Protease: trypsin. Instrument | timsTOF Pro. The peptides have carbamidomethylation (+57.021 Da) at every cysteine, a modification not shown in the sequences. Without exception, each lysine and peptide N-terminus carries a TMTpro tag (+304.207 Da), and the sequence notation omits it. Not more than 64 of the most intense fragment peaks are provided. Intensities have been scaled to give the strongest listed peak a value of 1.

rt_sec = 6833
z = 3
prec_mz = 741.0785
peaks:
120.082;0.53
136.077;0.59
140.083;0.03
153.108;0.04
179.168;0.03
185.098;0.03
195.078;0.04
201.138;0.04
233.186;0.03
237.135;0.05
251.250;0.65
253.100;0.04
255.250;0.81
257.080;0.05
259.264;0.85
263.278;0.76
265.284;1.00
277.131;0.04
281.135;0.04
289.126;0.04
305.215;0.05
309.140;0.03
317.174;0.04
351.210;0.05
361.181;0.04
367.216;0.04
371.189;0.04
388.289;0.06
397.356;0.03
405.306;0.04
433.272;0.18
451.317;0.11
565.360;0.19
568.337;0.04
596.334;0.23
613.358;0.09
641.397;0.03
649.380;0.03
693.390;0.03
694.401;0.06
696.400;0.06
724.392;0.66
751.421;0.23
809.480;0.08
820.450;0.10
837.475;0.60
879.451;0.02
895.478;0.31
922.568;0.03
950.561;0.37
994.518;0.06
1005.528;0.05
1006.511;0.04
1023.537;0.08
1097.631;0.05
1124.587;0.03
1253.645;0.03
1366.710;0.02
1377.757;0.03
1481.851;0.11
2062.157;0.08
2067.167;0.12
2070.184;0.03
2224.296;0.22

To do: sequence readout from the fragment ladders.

Neutral precursor mass: 2220.214 Da, from m/z 741.0785 at charge 3+.

y ions in order from the C-terminus, measured from water plus a proton (19.018):
y1 451.317: +432.299 = K(+304.21)
y2 565.360: +114.043 = N
y3 694.401: +129.041 = E
y4 751.421: +57.020 = G
y6 895.478: +144.057 = a gap that could be G + S
y7 1023.537: +128.059 = Q
y8 1124.587: +101.050 = T
What remains between the final y ion and the whole peptide (MH+)? 1096.63 = a stretch of undetermined residues

b series (read from the N-terminus; start 1.007, a proton):
b1 433.272: +432.265 = Q with the terminal +304.21
b2 596.334: +163.062 = Y
b3 724.392: +128.058 = Q
b4 837.475: +113.083 = L/I
b5 950.561: +113.086 = L/I
b6 1097.631: +147.070 = F

These steps get as far as QYQLLFTQ<gap 144.057>GENK, leaving the gaps open. L stands for leucine or isoleucine, which have the same mass.

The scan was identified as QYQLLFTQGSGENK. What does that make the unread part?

GS weighs 144.053, for the gap of 144.057.
Whole peptide: calculated 2220.204 Da, measured 2220.214.

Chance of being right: 99%
Ion assignments:
451.317 y(1)
565.360 y(2)
694.401 y(3)
751.421 y(4)
895.478 y(6)
1023.537 y(7)
1124.587 y(8)
433.272 b(1)
596.334 b(2)
724.392 b(3)
837.475 b(4)
950.561 b(5)
1097.631 b(6)
1005.528 y(7)-18
1006.511 y(7)-17
1253.645 y(9)-18
820.450 b(4)-17
568.337 a(2)
696.400 a(3)
809.480 a(4)
922.568 a(5)
120.082 F immonium
136.077 Y immonium
305.215 whole tag